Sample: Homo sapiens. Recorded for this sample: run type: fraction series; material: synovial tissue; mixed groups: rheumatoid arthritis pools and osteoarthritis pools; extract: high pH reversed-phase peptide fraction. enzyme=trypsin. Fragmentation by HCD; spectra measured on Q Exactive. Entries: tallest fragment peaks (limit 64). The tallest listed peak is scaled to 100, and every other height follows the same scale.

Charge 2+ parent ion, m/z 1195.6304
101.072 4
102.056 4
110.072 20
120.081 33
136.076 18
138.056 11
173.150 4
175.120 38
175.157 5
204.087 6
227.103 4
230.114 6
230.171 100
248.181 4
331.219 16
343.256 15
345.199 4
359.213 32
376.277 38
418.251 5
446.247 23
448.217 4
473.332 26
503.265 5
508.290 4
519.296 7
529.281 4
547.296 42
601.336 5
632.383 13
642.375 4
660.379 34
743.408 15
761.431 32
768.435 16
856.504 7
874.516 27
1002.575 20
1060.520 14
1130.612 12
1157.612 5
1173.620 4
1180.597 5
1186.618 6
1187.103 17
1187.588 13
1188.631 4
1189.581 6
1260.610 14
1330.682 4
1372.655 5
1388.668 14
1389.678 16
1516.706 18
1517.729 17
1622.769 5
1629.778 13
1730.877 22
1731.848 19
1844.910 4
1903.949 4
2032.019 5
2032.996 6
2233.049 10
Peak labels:
ion	m/z
y1 +R	175.120
y4 +SFV	508.290
y6 +FL	768.435
y9 +EYE	1189.581
y10 +A	1260.610
y11 +Q	1388.668
y14 +TLQ	1730.877
y17 +STI	2032.019
b1 +[TMT6plex]-E	359.213
b2 +S	446.247
b3 +T	547.296
b4 +I	660.379
b5 +T	761.431
b6 +L	874.516
b7 +Q	1002.575
b8 +Q	1130.612
b10 +AE	1330.682
b3-H2O	529.281
b4-H2O	642.375
b5-H2O	743.408
b6-H2O	856.504
a1	331.219
a2	418.251
a3	519.296
a4	632.383
precursor-H2O(2+)	1186.618
precursor-NH3(2+)	1187.103
Q immonium	101.072
E immonium	102.056
F immonium	120.081
Y immonium	136.076
cleaved tag	230.171
y11 iso1	1389.678
Assignment: [TMT6plex]-ESTITLQQAEYEFLSFVR
Est. probability: 99%
Mods: a TMT 6/10/11-plex tag on the N-terminus
Calculated monoisotopic mass: 2389.2368 Da
Taxon: Homo sapiens
Precursor neutral mass: 2389.246 Da
Order not fixed by the main ion series: Y11-E12, F13-L14, S15-V17